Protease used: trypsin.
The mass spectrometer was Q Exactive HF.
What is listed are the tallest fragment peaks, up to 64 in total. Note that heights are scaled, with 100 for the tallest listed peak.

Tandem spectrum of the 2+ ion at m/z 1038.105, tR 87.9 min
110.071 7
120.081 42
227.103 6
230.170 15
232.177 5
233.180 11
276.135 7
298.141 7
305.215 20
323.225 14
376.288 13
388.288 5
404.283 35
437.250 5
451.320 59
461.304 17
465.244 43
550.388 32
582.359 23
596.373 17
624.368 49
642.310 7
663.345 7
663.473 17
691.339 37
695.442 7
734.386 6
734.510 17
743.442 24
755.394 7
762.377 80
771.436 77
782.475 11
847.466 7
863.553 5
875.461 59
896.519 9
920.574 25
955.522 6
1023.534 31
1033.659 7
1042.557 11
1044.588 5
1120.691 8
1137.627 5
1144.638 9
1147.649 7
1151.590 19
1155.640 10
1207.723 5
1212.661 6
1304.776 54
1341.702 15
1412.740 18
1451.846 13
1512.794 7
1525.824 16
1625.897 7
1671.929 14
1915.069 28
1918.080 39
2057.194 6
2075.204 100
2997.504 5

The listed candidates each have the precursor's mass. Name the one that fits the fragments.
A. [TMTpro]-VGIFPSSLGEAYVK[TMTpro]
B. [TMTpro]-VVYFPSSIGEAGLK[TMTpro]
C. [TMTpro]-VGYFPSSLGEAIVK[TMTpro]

[TMTpro]-VGYFPSSLGEAIVK[TMTpro], labeled C. The number of matched b and y ions is 6 for A, 3 for B and 23 for C.

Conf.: very strong, 99%
Ions assigned: 120.081 F immonium; 305.215 tag ion; 376.288 a(1); 404.283 b(1); 451.320 y(1); 461.304 b(2); 550.388 y(2); 596.373 a(3); 624.368 b(3); 663.473 y(3); 734.510 y(4); 743.442 a(4); 771.436 b(4); 863.553 y(5); 920.574 y(6); 955.522 b(6); 1033.659 y(7); 1042.557 b(7); 1120.691 y(8); 1137.627 b(8)-H2O; 1155.640 b(8); 1207.723 y(9); 1212.661 b(9); 1304.776 y(10); 1341.702 b(10); 1412.740 b(11); 1451.846 y(11); 1525.824 b(12); 1671.929 y(13); 2075.204 p